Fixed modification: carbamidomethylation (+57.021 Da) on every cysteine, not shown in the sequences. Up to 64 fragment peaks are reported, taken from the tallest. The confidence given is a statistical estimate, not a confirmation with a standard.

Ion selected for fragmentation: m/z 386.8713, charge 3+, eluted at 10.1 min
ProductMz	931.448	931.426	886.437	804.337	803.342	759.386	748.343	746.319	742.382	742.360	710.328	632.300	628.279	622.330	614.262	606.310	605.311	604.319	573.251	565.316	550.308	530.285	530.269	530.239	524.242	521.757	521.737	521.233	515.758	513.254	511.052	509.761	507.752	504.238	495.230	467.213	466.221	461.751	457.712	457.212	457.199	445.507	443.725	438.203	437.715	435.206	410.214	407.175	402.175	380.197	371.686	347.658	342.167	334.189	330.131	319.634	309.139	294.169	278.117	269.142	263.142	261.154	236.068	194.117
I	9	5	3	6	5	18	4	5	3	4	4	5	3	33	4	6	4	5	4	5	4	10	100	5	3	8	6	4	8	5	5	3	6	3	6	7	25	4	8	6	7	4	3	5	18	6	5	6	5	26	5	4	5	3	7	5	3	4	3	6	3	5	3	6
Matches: {"VKGDHGDRFK": "99%"}
Modifications: none; Chemical formula: C50H79N17O15; Theoretical neutral mass: 1157.5942 Da; Precursor error: -1.8 ppm; Backbone bonds with an ion: 6 of 9; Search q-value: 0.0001; Precursor neutral mass: 1157.592 Da; Stretches of unproven order: D7-K10
Identified fragments: 565.316 y4; 622.330 y5; 759.386 y6; 380.197 y6++; 437.715 y7++; 931.448 y8; 466.221 y8++; 530.269 y9++; 269.142 b5++; 604.319 y5-H2O; 605.311 y5-NH3; 742.360 y6-NH3; 371.686 y6-NH3++; 457.212 y8-H2O++; 457.712 y8-NH3++; 521.757 y9-NH3++

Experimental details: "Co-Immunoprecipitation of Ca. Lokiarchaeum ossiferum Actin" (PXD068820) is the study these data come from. Organism(s): Candidatus Lokiarchaeum ossiferum. The proteins had been digested by trypsin. Run on timsTOF HT.